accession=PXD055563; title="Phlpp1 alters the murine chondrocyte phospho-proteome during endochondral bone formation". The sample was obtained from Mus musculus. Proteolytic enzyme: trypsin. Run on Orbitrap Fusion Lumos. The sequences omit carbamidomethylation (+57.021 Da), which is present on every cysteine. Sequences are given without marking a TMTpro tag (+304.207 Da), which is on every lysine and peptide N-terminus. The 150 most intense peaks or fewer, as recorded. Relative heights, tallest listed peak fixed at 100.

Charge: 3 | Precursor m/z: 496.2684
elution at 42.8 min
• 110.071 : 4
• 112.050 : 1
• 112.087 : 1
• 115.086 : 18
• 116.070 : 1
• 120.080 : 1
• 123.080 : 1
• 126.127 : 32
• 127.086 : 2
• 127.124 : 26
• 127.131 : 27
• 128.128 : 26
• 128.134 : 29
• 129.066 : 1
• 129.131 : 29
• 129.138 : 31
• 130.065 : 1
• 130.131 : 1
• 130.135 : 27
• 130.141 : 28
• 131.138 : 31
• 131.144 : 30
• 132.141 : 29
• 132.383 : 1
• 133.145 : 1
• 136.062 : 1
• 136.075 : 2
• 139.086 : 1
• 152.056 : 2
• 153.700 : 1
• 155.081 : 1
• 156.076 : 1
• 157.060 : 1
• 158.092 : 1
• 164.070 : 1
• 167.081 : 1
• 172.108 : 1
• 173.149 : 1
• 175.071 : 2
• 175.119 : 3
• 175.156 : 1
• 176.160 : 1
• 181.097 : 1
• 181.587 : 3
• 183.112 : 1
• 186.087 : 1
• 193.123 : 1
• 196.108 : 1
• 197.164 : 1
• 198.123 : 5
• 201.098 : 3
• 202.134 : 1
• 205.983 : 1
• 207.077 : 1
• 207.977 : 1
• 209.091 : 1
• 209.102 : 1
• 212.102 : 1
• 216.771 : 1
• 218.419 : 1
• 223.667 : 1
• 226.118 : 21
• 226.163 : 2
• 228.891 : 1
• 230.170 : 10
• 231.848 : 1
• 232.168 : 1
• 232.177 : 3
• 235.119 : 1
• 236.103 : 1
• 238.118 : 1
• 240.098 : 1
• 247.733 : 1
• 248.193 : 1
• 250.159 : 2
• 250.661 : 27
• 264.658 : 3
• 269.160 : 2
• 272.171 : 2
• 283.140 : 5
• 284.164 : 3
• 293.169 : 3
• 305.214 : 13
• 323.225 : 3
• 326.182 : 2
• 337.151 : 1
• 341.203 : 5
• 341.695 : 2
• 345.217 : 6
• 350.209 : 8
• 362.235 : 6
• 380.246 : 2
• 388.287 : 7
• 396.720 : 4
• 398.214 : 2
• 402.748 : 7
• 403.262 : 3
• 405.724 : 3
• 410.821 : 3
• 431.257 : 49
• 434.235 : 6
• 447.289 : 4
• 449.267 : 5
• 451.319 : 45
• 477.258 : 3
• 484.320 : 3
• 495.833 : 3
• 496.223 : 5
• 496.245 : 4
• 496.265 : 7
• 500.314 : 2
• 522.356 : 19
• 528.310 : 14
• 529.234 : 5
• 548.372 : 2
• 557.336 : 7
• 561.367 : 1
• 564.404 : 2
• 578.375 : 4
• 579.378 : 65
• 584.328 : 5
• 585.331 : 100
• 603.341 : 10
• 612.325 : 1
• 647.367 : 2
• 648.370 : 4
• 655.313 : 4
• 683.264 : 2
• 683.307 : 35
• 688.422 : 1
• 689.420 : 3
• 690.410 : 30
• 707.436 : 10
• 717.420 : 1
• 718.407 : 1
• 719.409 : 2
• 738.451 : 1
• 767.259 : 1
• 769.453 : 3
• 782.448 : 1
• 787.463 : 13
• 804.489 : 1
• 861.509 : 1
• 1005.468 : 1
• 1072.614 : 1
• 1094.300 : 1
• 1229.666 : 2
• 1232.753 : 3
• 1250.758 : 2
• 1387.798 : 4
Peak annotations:
m/z 451.319: y(1)
m/z 226.163: y(1) 2+
m/z 522.356: y(2)
m/z 579.378: y(3)
m/z 707.436: y(4)
m/z 804.489: y(5)
m/z 402.748: y(5) 2+
m/z 861.509: y(6)
m/z 431.257: y(6) 2+
m/z 362.235: b(1)
m/z 529.234: b(2)
m/z 683.307: b(4)
m/z 561.367: y(3)-H2O
m/z 690.410: y(4)-NH3
m/z 787.463: y(5)-NH3
m/z 528.310: b(3)-H3PO4
m/z 585.331: b(4)-H3PO4
m/z 655.313: a(4)
m/z 496.265: precursor 3+
m/z 127.086: internal PG-CO
m/z 129.066: internal GA
m/z 155.081: internal PG
m/z 158.092: internal QG-CO
m/z 186.087: internal QG
m/z 198.123: internal PQ-CO
m/z 226.118: internal PQ
m/z 283.140: internal GPQ
m/z 305.214: cleaved tag
m/z 126.127: reporter
m/z 127.124: reporter
m/z 127.131: reporter
m/z 128.128: reporter
m/z 128.134: reporter
m/z 129.131: reporter
m/z 129.138: reporter
m/z 130.131: reporter
m/z 130.135: reporter
m/z 130.141: reporter
m/z 131.138: reporter
m/z 131.144: reporter
m/z 132.141: reporter
m/z 133.145: reporter
Proposed peptide: GS(+79.97)PGPQGAK, 0.99
Elemental formula: C49[13C]14H106N13[15N]4O21P | Theoretical neutral mass: 1485.7838 Da | Matched intensity: 75% | Bond coverage: 8 of 8 | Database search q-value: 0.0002 | Protein match: Treacle protein (Tcof1, O08784) | Species: Mus musculus | Measured neutral mass: 1485.783 Da | Residues whose order the peaks leave open: none